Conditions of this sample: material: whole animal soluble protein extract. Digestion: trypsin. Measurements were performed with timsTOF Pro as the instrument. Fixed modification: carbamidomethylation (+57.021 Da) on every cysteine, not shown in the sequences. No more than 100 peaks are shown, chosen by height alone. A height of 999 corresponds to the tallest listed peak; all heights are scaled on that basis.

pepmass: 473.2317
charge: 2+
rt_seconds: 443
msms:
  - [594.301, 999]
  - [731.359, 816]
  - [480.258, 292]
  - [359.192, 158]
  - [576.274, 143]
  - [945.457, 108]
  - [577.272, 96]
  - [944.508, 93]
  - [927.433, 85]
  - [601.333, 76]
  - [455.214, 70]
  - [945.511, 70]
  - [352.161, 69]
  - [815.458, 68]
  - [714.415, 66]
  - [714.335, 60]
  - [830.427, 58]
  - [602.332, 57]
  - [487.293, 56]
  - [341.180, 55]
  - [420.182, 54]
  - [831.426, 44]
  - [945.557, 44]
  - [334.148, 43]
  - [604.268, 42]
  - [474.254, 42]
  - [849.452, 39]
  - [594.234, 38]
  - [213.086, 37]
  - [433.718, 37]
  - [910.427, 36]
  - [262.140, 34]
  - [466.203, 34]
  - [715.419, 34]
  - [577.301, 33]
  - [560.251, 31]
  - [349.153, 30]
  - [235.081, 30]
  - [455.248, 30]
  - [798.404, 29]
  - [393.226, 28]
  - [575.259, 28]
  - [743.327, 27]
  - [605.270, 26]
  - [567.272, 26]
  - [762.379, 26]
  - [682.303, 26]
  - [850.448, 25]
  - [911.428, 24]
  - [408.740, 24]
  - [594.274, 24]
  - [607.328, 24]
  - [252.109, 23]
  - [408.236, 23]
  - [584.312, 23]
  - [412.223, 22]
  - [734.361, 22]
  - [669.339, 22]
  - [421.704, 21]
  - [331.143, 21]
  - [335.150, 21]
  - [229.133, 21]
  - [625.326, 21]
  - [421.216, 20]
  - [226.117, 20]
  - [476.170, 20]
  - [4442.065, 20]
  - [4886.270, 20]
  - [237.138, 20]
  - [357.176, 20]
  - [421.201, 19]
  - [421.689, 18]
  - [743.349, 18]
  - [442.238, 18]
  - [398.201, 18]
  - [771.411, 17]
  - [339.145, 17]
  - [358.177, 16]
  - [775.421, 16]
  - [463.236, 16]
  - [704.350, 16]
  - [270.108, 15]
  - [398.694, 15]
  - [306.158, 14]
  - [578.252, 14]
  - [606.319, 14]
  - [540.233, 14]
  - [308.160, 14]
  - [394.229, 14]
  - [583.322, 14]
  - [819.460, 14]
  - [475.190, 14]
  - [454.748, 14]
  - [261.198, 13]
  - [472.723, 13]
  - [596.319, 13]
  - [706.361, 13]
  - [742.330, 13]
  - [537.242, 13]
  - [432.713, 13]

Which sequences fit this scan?
DVHNSFAR, probability 0.99

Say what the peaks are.
* 229.133 = y2-NH3
* 252.109 = internal HN
* 331.143 = internal NSF-H2O
* 334.148 = b3-H2O
* 335.150 = b3-H2O iso1
* 349.153 = internal NSF
* 352.161 = b3
* 357.176 = y6-H2O++
* 393.226 = y3
* 394.229 = y3 iso1
* 463.236 = y4-NH3
* 466.203 = b4
* 480.258 = y4
* 594.301 = y5
* 682.303 = b6-H2O
* 714.335 = y6-NH3
* 731.359 = y6
* 830.427 = y7
* 831.426 = y7 iso1
* 945.457 = prec